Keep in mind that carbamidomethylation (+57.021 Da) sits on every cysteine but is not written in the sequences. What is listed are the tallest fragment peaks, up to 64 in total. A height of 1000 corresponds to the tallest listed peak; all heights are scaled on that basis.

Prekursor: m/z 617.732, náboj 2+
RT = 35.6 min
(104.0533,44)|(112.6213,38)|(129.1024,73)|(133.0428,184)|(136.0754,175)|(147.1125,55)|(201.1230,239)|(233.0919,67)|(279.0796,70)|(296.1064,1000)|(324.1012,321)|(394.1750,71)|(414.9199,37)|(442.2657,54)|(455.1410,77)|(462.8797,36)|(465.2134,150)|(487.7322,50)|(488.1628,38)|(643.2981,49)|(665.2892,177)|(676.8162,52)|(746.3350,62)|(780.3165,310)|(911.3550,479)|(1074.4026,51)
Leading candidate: CYMDAEACSK
P(correct): 99%
Elemental formula: C48H75N13O19S3 | Calculated monoisotopic mass: 1233.4464 Da | Explained intensity: 79% | Bond coverage: 6 of 9 | Neutral mass: 1233.449 Da
Annotated peaks: {"imm(M)": 104.0533, "y1-H2O": 129.1024, "a1": 133.0428, "imm(Y)": 136.0754, "y1": 147.1125, "a2": 296.1064, "b2": 324.1012, "y3": 394.1750, "b3": 455.1410, "y4": 465.2134, "y6": 665.2892, "y7": 780.3165, "y8": 911.3550}

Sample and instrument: The sample was taken from Macaca mulatta. Conditions of this sample: material: cerebrospinal fluid. Proteins were subjected to digestion with trypsin. Instrument used: Q Exactive. Fragmentation used: HCD.